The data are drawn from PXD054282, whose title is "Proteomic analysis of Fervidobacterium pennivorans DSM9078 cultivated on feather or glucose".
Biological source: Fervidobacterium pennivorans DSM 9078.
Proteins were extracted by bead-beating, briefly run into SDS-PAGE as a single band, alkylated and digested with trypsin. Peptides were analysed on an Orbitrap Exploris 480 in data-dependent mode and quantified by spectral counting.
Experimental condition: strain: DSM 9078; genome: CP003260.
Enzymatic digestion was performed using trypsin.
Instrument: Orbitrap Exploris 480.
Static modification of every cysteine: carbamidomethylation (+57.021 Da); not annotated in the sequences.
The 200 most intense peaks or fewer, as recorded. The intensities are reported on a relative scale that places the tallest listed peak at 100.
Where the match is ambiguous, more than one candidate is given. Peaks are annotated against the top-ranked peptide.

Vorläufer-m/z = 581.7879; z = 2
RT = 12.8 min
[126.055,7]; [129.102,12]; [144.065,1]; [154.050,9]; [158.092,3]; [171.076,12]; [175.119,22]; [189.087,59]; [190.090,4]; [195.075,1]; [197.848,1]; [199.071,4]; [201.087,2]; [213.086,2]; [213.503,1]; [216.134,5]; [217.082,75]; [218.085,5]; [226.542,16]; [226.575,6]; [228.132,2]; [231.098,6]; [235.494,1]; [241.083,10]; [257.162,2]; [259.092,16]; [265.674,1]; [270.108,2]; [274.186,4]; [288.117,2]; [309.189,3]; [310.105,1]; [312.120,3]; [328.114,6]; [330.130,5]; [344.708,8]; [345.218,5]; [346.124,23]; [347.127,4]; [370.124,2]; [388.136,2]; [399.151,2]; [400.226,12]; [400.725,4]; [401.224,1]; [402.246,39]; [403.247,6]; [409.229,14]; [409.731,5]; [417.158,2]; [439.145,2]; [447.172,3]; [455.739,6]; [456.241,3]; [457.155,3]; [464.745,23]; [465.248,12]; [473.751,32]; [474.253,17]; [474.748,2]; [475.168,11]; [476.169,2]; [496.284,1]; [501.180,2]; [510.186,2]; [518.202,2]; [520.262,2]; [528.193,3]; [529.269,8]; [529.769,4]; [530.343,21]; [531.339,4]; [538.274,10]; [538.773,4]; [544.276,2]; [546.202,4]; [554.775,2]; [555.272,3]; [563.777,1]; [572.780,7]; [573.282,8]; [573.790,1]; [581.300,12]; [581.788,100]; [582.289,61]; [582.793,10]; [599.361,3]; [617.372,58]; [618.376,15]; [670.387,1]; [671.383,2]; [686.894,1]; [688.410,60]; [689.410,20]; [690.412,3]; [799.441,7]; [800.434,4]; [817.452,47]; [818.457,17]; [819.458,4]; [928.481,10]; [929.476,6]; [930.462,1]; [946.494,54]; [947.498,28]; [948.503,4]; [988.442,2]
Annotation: y1-NH3 at 158.092, y1 at 175.119, a2 at 189.087, a2 iso1 at 190.090, b2-H2O at 199.071, internal-EA at 201.087, internal-SK at 216.134, b2 at 217.082, b2 iso1 at 218.085, internal-GAV at 228.132, internal-EE-CO at 231.098, internal-EE-H2O at 241.083, y2-NH3 at 257.162, internal-EE at 259.092, y5++ at 265.674, internal-EAS-H2O at 270.108, y2 at 274.186, internal-EAS at 288.117, y6++ at 309.189, internal-EEA-H2O at 312.120, b3-H2O at 328.114, internal-EEA at 330.130, y7++ at 344.708, b3 at 346.124, b3 iso1 at 347.127, internal-EEE-H2O at 370.124, internal-EEE at 388.136, y8-H2O++ at 400.226, y8-H2O++ iso1 at 400.725, y8-H2O++ iso2 at 401.224, y4 at 402.246, y4 iso1 at 403.247, y8++ at 409.229, y8++ iso1 at 409.731, internal-EEAS at 417.158, a4 at 447.172, b4-H2O at 457.155, y9-H2O++ at 464.745, y9-H2O++ iso1 at 465.248, y9++ at 473.751, y9++ iso1 at 474.253, b4 at 475.168, b4 iso1 at 476.169, b5-H2O at 528.193, y10-H2O++ at 529.269, y10-H2O++ iso1 at 529.769, y5 at 530.343, y10++ at 538.274, y10++ iso1 at 538.773, b5 at 546.202, prec-H2O++ at 572.780, prec-H2O++ iso1 at 573.282, prec++ at 581.788, prec++ iso1 at 582.289, prec++ iso2 at 582.793, y6-H2O at 599.361, y6 at 617.372, y6 iso1 at 618.376, y7-NH3 at 671.383, y7 at 688.410, y7 iso1 at 689.410, y7 iso2 at 690.412, y8-H2O at 799.441, y8 at 817.452, y8 iso1 at 818.457, y8 iso2 at 819.458, y9-H2O at 928.481, y9 at 946.494, y9 iso1 at 947.498, y9 iso2 at 948.503
Match: SEEEASKGAVR (0.99)
Chemical formula: C46H79N15O20
Theoretical neutral mass: 1161.5626 Da
Bonds covered: 9 of 10
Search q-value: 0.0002